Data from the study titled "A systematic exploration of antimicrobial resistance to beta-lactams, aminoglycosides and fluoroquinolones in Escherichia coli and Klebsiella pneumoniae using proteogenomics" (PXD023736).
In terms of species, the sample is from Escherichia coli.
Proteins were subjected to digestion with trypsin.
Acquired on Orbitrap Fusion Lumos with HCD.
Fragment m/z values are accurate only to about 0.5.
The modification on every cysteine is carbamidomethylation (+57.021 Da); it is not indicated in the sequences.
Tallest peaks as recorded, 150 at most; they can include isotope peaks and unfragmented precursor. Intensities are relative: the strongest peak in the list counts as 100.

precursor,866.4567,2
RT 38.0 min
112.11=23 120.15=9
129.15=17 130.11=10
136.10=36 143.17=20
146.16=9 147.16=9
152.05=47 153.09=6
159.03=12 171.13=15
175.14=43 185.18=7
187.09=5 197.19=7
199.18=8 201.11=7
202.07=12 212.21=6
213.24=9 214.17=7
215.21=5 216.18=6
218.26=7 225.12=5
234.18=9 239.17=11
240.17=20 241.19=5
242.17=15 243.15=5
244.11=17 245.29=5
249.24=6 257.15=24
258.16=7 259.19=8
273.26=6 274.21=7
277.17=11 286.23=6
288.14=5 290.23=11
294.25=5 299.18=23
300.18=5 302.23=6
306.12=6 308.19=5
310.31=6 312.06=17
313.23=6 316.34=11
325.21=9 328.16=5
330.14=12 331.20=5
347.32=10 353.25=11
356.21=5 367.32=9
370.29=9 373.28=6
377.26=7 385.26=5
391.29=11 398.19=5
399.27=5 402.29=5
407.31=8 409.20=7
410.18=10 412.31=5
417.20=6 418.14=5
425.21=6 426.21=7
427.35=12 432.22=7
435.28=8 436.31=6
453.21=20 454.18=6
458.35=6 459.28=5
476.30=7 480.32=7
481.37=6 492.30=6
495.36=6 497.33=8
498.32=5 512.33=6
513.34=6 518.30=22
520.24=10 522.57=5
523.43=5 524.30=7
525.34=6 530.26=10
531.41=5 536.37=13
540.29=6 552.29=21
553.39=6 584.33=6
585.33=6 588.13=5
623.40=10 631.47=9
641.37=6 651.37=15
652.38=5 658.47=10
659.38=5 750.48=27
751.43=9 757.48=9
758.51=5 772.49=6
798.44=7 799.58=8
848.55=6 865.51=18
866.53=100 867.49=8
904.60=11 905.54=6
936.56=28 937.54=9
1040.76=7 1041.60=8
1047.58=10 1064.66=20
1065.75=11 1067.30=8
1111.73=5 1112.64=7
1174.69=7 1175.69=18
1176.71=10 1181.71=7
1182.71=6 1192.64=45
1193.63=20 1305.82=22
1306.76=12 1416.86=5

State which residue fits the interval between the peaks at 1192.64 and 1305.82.
The two peaks differ by 113.18; this matches leucine or isoleucine (L/I), residue mass 113.08.

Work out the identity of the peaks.
175.14,y1 +R
290.23,y2 +D
453.21,y3 +Y
552.29,y4 +V
651.37,y5 +V
750.48,y6 +V
936.56,y8 +AD
1064.66,y9 +Q
1192.64,y10 +Q
1305.82,y11 +I
171.13,b2 +GL
299.18,b3 +Q
427.35,b4 +Q
540.29,b5 +I
435.28,y3-H2O
1047.58,y9-NH3
409.20,b4-H2O
410.18,b4-NH3
143.17,a2
512.33,a5
136.10,imm. Y
454.18,y3 isotope
553.39,y4 isotope
652.38,y5 isotope
751.43,y6 isotope
937.54,y8 isotope
1065.75,y9 isotope
1193.63,y10 isotope
1306.76,y11 isotope

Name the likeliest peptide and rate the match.
GLQQIQQADVVVYDR (confidence 99%)

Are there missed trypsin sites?
No, none.

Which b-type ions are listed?
b2, b3, b4 and b5.